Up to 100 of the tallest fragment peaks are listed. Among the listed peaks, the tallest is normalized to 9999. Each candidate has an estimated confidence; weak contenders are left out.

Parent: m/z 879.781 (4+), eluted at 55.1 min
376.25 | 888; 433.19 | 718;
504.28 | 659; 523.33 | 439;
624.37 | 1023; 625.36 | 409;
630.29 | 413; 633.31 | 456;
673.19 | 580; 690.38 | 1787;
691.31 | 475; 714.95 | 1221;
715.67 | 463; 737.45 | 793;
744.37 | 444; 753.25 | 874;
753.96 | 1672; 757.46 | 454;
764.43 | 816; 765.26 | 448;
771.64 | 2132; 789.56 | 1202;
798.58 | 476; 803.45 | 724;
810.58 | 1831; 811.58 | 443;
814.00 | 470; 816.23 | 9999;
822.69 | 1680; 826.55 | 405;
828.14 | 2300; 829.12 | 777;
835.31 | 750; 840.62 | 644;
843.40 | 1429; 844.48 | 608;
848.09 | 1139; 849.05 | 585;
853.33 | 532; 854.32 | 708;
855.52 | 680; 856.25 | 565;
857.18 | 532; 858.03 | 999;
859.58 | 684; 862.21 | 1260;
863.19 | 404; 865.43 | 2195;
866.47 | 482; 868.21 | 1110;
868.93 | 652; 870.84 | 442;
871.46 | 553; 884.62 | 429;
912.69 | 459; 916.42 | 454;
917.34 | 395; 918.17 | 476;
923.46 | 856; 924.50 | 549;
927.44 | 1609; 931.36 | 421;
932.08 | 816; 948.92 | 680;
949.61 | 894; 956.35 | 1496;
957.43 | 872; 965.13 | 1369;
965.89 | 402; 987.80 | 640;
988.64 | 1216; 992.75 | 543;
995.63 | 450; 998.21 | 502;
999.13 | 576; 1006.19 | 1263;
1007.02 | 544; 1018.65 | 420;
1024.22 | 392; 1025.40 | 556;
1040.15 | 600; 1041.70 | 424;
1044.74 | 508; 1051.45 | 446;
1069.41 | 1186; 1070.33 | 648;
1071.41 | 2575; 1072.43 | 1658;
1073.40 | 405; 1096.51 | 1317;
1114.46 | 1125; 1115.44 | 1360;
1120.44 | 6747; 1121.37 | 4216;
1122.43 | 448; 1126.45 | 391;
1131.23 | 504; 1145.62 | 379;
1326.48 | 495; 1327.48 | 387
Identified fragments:
- 376.25: y1+
- 523.33: y2+
- 624.37: y3+
- 625.36: y3+ 13C
- 630.29: b4+
- 714.95: b9++
- 737.45: y4+
- 744.37: b5+
- 753.25: y8++
- 771.64: b10++
- 810.58: y9++
- 816.23: y14+++
- 822.69: b16+++
- 828.14: b11++
- 843.40: b6+
- 844.48: b6+ 13C
- 865.43: b17+++
- 923.46: y5+
- 924.50: y5+ 13C
- 927.44: b18+++
- 956.35: b7+
- 957.43: b7+ 13C
- 965.13: b19+++
- 1006.19: b14++ or y19+++
- 1051.45: y6+
- 1071.41: b8+
- 1072.43: b8+ 13C
Peptide call: (+229.16)-GITENVLDK(+229.16)ILIENPK(+229.16)QWLTFK(+229.16)
Confidence in the match: firm, 99%
Elemental formula: C153[13C]16H275N33[15N]4O42 | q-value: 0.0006 | Source protein: N-acetyltaurine hydrolase (PTER, Q96BW5) | Position in protein: 328-349 | Order taken from the database: G1-E4, I12-E13, P15-K16

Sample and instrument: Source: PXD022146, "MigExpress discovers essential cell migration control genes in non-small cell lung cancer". The sample was obtained from Homo sapiens. Sample conditions: material: cultured cells (cell lysate); medium: RPMI with 10% FBS. Digestion was done with trypsin. Fragmentation: CID; instrument: Orbitrap Fusion Lumos. Fragment tolerance: 0.5 m/z.